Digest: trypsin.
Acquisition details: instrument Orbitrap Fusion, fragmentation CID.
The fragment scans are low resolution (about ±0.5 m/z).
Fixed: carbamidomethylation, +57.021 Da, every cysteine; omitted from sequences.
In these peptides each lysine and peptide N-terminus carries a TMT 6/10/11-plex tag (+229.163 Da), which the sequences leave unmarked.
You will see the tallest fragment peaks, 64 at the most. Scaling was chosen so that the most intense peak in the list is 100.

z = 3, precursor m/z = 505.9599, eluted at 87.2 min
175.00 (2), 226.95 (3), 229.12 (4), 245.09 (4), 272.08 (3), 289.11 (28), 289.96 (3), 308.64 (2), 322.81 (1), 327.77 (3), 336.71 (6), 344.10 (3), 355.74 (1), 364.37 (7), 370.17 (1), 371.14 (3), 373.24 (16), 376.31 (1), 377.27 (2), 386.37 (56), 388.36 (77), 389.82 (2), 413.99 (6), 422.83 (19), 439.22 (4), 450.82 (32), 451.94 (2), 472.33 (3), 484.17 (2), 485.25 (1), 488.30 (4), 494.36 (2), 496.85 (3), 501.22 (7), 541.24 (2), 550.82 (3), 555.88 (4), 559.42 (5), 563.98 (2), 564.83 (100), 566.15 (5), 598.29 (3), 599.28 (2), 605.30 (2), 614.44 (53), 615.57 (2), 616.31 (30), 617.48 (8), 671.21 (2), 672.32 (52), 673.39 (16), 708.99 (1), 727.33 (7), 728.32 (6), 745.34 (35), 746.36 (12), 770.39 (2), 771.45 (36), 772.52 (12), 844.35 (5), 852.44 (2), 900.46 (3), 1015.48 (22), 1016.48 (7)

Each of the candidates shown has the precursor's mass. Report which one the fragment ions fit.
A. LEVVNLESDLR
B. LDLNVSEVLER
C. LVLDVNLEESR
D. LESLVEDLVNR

The answer is D, LESLVEDLVNR. Matches (b and y ions) = 2 for A, 2 for B, 2 for C and 16 for D.

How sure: 99%
Labelled peaks: 175.00 -> y1, 272.08 -> y2-NH3, 289.11 -> y2, 308.64 -> y5 2+, 371.14 -> y3-NH3, 373.24 -> y6 2+, 377.27 -> b5-H2O 2+, 386.37 -> b5 2+, 388.36 -> y3, 422.83 -> y7 2+, 450.82 -> b6 2+, 472.33 -> b2, 501.22 -> y4, 541.24 -> b3-H2O, 559.42 -> b3, 564.83 -> b8 2+, 598.29 -> y5-H2O, 614.44 -> b9 2+, 616.31 -> y5, 617.48 -> y5 M+1, 672.32 -> b4, 673.39 -> b4 M+1, 727.33 -> y6-H2O, 745.34 -> y6, 746.36 -> y6 M+1, 771.45 -> b5, 772.52 -> b5 M+1, 844.35 -> y7, 900.46 -> b6, 1015.48 -> b7, 1016.48 -> b7 M+1